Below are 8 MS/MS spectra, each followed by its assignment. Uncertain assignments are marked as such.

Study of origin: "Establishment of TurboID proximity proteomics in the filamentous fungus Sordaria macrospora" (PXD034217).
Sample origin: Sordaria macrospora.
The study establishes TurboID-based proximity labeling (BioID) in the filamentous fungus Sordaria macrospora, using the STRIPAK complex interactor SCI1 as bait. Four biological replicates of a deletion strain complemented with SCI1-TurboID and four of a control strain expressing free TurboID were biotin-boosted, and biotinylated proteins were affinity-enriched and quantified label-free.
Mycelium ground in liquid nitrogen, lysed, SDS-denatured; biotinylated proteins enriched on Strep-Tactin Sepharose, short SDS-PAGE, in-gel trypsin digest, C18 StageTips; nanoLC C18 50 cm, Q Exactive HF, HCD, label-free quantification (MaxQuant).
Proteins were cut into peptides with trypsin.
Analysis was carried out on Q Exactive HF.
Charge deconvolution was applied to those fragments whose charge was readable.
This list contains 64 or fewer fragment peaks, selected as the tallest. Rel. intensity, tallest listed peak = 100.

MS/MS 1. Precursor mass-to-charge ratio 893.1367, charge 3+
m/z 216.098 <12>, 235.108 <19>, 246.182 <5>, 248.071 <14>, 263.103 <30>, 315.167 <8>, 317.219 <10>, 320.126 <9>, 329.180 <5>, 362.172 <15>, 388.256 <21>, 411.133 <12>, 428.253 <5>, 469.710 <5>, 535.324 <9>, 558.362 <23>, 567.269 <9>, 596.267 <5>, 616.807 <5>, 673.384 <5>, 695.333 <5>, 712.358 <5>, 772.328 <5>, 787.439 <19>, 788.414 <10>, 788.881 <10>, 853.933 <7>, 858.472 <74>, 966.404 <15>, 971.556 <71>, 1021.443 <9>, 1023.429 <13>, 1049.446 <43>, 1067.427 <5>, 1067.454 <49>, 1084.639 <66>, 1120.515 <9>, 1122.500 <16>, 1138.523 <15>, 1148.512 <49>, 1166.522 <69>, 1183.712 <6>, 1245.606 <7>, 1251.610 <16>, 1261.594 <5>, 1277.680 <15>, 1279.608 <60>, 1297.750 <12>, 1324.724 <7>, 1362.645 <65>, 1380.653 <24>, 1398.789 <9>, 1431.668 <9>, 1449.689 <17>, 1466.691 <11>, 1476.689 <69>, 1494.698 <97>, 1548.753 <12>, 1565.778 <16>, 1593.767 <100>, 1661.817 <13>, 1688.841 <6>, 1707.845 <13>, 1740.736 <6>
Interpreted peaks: 216.098 = int TN; 235.108 = a2; 246.182 = y2; 263.103 = b2; 315.167 = int TNV; 317.219 = y3; 329.180 = int ITN; 362.172 = b3; 388.256 = y4; 428.253 = int VITN; 558.362 = y6; 673.384 = y7; 772.328 = b7; 787.439 = y8; 788.881 = b15-NH3^2+; 853.933 = b16^2+; 858.472 = y9; 966.404 = b9; 971.556 = y10; 1049.446 = b10-H2O; 1067.454 = b10; 1084.639 = y11; 1138.523 = a11; 1148.512 = b11-H2O; 1166.522 = b11; 1183.712 = y12; 1251.610 = a12; 1261.594 = b12-H2O; 1279.608 = b12; 1297.750 = y13; 1362.645 = b13-H2O; 1380.653 = b13; 1398.789 = y14; 1476.689 = b14-H2O; 1494.698 = b14; 1565.778 = a15; 1593.767 = b15; 1688.841 = b16-H2O
Assignment: DFVASHDGHTVITNVLIANN[+0.9840]GIAAVK
Certainty: very strong, 98%
Modifications: deamidation on N20
Bond coverage: 18 of 25
From protein: Biotin carboxylase (SMACR_09567, A0A8S8ZG96)
Neutral mass: 2676.388 Da
Order taken from the database: D1-F2, A4-D7, G8-H9, G21-I22, V25-K26

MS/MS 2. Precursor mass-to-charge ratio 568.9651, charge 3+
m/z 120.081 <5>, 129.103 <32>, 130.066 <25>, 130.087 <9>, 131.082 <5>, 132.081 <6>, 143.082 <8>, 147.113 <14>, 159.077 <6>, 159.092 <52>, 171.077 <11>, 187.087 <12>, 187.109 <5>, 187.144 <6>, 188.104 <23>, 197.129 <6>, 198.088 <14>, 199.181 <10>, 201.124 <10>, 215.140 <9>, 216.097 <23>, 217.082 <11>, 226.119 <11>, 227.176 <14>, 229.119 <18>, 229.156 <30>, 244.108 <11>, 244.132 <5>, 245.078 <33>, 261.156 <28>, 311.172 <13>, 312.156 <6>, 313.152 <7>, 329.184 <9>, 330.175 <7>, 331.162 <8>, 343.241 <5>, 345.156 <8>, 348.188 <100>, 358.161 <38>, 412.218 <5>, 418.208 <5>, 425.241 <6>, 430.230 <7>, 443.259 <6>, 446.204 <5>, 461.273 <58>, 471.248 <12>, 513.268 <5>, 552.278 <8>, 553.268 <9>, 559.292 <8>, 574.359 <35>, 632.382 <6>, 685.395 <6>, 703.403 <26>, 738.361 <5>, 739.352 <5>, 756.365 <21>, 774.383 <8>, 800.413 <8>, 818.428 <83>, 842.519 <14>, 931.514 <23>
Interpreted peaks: 129.103 = y1-H2O; 130.087 = y1-NH3; 131.082 = y2^2+; 147.113 = y1; 159.077 = int TG; 159.092 = imm W; 187.144 = int TI-CO; 188.104 = a2; 197.129 = int TI-H2O; 198.088 = b2-H2O; 199.181 = int LI-CO; 201.124 = int IS; 215.140 = int TI; 216.097 = b2; 217.082 = int DE-CO; 227.176 = int LI; 229.119 = int LD; 244.108 = int GW; 244.132 = y2-NH3; 245.078 = int DE; 261.156 = y2; 311.172 = b3-H2O; 312.156 = b3-NH3; 329.184 = b3; 330.175 = y3-H2O; 331.162 = y3-NH3; 345.156 = int TGW; 348.188 = y3; 358.161 = int LDE; 412.218 = b4-H2O; 430.230 = b4; 443.259 = y4-H2O; 446.204 = int TTGW; 461.273 = y4; 471.248 = int LDEL; 513.268 = b5-H2O; 559.292 = y9^2+; 574.359 = y5; 685.395 = y6-H2O; 703.403 = y6; 756.365 = b7-H2O; 774.383 = b7; 800.413 = y7-H2O; 818.428 = y7; 931.514 = y8
Assignment: NTITTGWLDELISNK
Certainty: very strong, 99%
Modifications: none
Bond coverage: 12 of 14
From protein: Biotin carboxylase (SMACR_09567, A0A8S8ZG96)
Neutral mass: 1703.873 Da
Order taken from the database: N1-T2, T5-G6

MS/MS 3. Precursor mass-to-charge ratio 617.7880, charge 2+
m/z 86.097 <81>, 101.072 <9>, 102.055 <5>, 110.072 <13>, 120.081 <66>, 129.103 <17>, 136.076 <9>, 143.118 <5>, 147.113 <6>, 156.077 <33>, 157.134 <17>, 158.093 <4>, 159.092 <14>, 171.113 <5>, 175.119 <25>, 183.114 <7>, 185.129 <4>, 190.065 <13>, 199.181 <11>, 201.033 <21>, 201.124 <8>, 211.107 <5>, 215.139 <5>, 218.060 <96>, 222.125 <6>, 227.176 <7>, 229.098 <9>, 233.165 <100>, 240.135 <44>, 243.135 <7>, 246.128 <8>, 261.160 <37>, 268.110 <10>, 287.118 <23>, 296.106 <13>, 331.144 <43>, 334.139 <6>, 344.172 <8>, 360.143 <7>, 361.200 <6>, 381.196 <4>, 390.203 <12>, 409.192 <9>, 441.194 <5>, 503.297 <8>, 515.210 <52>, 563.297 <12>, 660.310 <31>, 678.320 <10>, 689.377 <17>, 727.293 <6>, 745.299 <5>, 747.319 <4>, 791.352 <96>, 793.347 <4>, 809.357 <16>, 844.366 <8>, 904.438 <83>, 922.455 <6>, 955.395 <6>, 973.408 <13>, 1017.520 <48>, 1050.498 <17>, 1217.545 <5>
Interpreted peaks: none
Assignment: no confident match
Neutral mass: 1233.561 Da

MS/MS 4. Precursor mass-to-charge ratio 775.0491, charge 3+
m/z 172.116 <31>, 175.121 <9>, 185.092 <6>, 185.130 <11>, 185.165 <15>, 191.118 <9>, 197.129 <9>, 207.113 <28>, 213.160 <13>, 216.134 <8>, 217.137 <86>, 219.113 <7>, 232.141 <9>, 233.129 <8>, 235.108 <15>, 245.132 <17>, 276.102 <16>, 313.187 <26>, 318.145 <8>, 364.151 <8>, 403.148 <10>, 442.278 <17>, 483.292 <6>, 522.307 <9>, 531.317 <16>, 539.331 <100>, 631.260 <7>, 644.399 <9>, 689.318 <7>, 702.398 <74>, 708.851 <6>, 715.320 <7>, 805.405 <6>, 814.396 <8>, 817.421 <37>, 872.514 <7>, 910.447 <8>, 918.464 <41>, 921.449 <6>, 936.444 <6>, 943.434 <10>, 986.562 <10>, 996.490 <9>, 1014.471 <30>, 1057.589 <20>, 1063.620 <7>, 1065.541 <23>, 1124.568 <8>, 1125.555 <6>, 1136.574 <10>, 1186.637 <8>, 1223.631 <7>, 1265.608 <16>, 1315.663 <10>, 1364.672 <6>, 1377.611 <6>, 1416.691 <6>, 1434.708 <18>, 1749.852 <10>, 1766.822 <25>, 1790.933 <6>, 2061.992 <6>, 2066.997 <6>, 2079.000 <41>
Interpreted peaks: 175.121 = y1; 185.092 = int PS; 191.118 = int AF-CO; 216.134 = int SK; 217.137 = a2; 219.113 = int AF; 232.141 = y2; 245.132 = b2; 313.187 = int PSK; 364.151 = int FTD; 403.148 = int PMC[+71.0371]; 442.278 = y4; 522.307 = y5-NH3; 539.331 = y5; 631.260 = int PMC[+71.0371]VE; 702.398 = y6; 817.421 = y7; 918.464 = y8; 1065.541 = y9; 1136.574 = y10; 1265.608 = y11; 1364.672 = y12; 1766.822 = y15; 2061.992 = y18-NH3; 2079.000 = y18
Assignment: MIPSKPMC[+71.0371]VEAFTDYPPLGR
Certainty: moderate, 70%
Neutral mass: 2322.125 Da

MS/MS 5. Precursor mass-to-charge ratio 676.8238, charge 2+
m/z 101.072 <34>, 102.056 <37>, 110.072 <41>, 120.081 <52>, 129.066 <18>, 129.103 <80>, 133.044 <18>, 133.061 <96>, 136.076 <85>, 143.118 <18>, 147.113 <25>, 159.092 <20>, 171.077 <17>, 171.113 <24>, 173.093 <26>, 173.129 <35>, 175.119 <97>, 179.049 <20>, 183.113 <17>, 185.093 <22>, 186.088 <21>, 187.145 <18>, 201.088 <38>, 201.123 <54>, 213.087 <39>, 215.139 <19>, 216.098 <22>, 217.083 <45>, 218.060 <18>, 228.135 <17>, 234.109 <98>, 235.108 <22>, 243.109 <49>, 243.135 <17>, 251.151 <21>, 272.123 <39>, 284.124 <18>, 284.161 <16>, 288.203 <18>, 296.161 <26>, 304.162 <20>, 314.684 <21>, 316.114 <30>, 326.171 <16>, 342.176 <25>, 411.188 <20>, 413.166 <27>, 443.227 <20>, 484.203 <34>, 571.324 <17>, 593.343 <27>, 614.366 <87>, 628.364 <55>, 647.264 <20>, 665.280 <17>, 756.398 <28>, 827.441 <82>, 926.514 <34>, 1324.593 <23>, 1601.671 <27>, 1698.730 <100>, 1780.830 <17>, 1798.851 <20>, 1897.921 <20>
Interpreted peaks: 101.072 = imm Q; 102.056 = a1; 133.061 = y1; 136.076 = imm Y; 213.087 = b2-H2O; 216.098 = y2-H2O; 217.083 = y2-NH3; 228.135 = int LGG; 234.109 = y2; 243.109 = int GGQ; 272.123 = int AEA; 284.124 = b3-H2O; 342.176 = int GGQV; 413.166 = b4-H2O; 443.227 = y4-H2O; 484.203 = b5-H2O; 647.264 = b6-H2O; 665.280 = b6
Assignment: ETAEAYLGGQVTN
Certainty: moderate, 80%
Neutral mass: 1351.633 Da

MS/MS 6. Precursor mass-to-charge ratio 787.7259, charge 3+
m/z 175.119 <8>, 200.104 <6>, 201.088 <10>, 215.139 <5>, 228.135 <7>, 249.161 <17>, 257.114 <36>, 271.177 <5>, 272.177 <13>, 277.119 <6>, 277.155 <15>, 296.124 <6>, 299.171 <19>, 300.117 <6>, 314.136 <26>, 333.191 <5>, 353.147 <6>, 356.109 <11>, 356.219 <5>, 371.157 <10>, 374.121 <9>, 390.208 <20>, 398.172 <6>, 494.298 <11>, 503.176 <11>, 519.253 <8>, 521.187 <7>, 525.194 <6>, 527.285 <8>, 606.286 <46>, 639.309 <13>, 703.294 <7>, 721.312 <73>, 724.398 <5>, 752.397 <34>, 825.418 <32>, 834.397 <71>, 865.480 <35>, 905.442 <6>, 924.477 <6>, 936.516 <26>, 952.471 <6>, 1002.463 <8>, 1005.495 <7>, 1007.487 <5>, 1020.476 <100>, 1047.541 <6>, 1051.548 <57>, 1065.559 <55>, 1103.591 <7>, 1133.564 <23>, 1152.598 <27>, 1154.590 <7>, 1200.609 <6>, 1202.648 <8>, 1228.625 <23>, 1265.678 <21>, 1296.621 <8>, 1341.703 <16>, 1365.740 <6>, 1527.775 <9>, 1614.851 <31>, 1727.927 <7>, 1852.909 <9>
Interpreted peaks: 175.119 = y1; 201.088 = int AE; 249.161 = int YI-CO; 277.155 = int YI; 299.171 = int GQL; 333.191 = y3; 390.208 = y4; 519.253 = y5; 606.286 = y6; 639.309 = b6; 703.294 = y7-H2O; 721.312 = y7; 724.398 = a7; 752.397 = b7; 834.397 = y8; 865.480 = b8; 936.516 = b9; 1002.463 = y9-H2O; 1020.476 = y9; 1047.541 = b10-H2O; 1065.559 = b10; 1133.564 = y10; 1228.625 = b11; 1296.621 = y11; 1341.703 = b12; 1527.775 = b13
Assignment: LPQN[+0.9840]GQLIAEYIWIDSEGGTR
Certainty: strong, 85%
Could also be: LPQNGQ[+0.9840]LIAEYIWIDSEGGTR - very weak, 5%; LPQ[+0.9840]NGQLIAEYIWIDSEGGTR - very weak, 5%
Positional isomers that this scan does not fully resolve.
Modifications: deamidation on N4
Bond coverage: 14 of 20
From protein: Glutamine synthetase (SMACR_06609, A0A8S8ZPY6)
Neutral mass: 2360.156 Da
Order taken from the database: L1-Q6, G19-T20

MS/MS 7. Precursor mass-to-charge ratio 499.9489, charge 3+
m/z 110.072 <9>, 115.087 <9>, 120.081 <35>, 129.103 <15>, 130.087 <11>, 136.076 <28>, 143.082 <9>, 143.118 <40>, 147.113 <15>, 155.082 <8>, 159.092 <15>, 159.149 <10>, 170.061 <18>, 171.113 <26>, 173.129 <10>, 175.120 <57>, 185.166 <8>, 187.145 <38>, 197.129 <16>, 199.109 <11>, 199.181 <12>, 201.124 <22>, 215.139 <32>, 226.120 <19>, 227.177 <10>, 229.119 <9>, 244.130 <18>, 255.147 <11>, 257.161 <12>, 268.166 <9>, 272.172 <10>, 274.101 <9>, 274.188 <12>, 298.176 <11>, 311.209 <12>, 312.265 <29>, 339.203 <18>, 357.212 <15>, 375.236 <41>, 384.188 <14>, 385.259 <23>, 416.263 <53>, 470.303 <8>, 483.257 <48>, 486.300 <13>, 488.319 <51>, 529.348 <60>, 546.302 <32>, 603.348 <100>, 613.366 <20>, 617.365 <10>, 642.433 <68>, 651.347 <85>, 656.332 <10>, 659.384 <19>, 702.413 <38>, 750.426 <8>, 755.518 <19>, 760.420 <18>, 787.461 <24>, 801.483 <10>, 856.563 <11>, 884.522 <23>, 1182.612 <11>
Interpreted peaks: 175.120 = y1; 197.129 = b2; 257.161 = y2-NH3; 274.188 = y2; 298.176 = b3; 375.236 = y3; 384.188 = int PTAN; 483.257 = b5; 488.319 = y4; 603.348 = y5; 702.413 = y6; 801.483 = y7
Assignment: VPTANVS[+27.9949]VVDLTVR
Certainty: strong, 85%
Modifications: formylation on S7
Bond coverage: 10 of 13
From protein: Glyceraldehyde-3-phosphate dehydrogenase (GPD, Q8WZN0)
Neutral mass: 1496.825 Da
Order taken from the database: V1-P2, A4-N5, V6-S7

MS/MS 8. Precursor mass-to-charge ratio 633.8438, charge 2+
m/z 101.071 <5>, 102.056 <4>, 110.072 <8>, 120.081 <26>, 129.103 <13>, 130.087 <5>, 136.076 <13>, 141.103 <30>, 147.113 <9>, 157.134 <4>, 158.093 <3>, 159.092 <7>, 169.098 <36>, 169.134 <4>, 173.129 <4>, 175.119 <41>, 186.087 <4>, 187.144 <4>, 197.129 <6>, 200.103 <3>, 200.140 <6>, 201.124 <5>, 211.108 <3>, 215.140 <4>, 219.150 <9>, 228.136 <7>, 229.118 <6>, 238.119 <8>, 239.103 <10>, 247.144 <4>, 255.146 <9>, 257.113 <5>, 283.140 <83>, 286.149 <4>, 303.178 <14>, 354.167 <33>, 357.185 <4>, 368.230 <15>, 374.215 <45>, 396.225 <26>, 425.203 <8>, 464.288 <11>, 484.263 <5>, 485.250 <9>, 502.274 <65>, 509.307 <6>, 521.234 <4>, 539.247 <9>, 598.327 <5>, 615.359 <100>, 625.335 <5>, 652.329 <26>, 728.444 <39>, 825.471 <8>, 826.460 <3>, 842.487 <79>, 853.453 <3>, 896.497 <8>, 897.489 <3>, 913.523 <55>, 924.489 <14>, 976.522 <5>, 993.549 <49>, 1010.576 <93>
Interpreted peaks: 101.071 = imm Q; 141.103 = int PA-CO; 158.093 = y1-NH3; 169.098 = int PA; 175.119 = y1; 186.087 = int AN; 200.103 = int QA; 200.140 = int NL-CO; 228.136 = int NL; 229.118 = a2; 239.103 = b2-H2O; 257.113 = b2; 283.140 = int PAN; 286.149 = y2-NH3; 303.178 = y2; 354.167 = b3; 357.185 = y3-NH3; 374.215 = y3; 396.225 = int LPAN; 425.203 = b4; 484.263 = y4-H2O; 485.250 = y4-NH3; 502.274 = y4; 509.307 = int PANLL; 521.234 = b5-H2O; 539.247 = b5; 598.327 = y5-NH3; 615.359 = y5; 625.335 = parent-NH3^2+; 652.329 = b6; 728.444 = y6; 842.487 = y7; 896.497 = y8-NH3; 913.523 = y8; 993.549 = y9-NH3; 1010.576 = y9
Assignment: [+27.9949]-DLPANLLQAQR
Certainty: strong, 90%
Modifications: formylation on the N-terminus
Bond coverage: 9 of 10
From protein: 6-phosphogluconate dehydrogenase, decarboxylating (SMACR_02832, A0A8S9A005)
Neutral mass: 1265.673 Da
Order taken from the database: D1-L2